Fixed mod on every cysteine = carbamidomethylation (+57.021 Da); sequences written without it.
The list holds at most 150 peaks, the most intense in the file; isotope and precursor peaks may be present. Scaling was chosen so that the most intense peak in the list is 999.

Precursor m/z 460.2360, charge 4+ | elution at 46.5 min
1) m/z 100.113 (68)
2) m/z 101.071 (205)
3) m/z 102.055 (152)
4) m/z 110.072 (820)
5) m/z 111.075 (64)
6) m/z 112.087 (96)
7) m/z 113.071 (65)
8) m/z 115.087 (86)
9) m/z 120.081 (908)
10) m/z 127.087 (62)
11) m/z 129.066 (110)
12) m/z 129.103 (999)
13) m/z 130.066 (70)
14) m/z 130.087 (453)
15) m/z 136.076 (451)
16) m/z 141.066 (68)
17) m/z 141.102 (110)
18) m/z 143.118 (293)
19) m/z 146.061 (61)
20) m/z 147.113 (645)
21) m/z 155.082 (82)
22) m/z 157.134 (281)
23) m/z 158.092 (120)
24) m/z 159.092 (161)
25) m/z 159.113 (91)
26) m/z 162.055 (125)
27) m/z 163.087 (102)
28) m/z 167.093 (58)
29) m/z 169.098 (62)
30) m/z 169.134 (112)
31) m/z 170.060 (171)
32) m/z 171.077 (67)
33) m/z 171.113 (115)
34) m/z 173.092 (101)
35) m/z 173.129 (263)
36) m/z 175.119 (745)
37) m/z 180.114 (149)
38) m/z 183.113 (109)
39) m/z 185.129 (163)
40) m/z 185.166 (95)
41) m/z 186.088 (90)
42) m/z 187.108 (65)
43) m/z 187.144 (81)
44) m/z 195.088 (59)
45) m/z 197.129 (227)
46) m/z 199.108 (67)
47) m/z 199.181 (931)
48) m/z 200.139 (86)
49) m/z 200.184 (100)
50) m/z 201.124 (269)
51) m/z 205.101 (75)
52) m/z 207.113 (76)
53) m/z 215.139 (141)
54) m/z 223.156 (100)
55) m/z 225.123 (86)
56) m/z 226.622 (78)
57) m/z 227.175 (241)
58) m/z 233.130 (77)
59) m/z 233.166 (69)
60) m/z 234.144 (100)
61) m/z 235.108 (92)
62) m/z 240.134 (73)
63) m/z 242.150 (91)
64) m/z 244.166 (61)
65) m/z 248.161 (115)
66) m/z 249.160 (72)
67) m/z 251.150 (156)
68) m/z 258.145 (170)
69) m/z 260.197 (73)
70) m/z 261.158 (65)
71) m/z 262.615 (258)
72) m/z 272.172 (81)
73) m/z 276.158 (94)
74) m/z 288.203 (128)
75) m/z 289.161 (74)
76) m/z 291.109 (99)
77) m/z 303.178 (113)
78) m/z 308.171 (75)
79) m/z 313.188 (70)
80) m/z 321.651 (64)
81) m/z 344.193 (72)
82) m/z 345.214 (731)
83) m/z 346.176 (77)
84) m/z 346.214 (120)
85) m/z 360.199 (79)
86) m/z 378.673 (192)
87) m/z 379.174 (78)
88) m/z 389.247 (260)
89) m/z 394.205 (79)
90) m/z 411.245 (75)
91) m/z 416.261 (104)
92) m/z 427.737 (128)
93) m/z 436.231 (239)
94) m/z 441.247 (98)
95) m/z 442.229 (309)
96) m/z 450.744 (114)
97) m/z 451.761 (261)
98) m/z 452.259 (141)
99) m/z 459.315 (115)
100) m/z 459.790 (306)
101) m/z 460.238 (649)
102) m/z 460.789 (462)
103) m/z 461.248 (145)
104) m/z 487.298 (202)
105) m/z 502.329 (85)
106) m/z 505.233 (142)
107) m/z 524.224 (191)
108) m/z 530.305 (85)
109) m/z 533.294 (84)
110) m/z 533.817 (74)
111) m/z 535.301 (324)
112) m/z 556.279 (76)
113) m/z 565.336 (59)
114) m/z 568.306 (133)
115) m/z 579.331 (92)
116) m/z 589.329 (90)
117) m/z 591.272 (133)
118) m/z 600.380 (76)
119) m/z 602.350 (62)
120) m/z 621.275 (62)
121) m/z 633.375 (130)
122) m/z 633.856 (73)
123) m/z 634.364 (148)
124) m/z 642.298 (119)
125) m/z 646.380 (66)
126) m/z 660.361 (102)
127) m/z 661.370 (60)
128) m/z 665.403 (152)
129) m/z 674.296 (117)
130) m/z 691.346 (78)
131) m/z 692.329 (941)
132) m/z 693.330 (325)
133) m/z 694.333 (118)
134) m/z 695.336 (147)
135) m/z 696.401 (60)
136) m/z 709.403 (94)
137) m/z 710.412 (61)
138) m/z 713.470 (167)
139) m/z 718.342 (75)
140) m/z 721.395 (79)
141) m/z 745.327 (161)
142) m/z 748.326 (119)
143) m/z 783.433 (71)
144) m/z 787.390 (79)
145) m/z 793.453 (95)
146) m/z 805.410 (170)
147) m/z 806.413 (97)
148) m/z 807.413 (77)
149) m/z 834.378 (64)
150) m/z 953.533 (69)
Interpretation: (fo)-SHRDPYATSVGHLIEK 0.35
Neutral mass: 1836.915 Da
Assigned peaks: y1-H2O 129.103, immonium H 110.072, precursor++++ 460.238, y1 147.113, y1-NH3 130.087, immonium Y 136.076, y3 389.247, b4++ 262.615, b4 524.224, y2-H2O 258.145, immonium E 102.055, b11-H2O++ 591.272, immonium R-NH3 112.087, y2 276.158, y4 502.329, b3++ 205.101, immonium H M+1 111.075, b5 621.275, y6 696.401

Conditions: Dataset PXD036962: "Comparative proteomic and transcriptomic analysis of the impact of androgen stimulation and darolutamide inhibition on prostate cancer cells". Organism(s): Homo sapiens. The sample was digested using trypsin. Fragment spectra were generated by HCD and measured on Q Exactive Plus.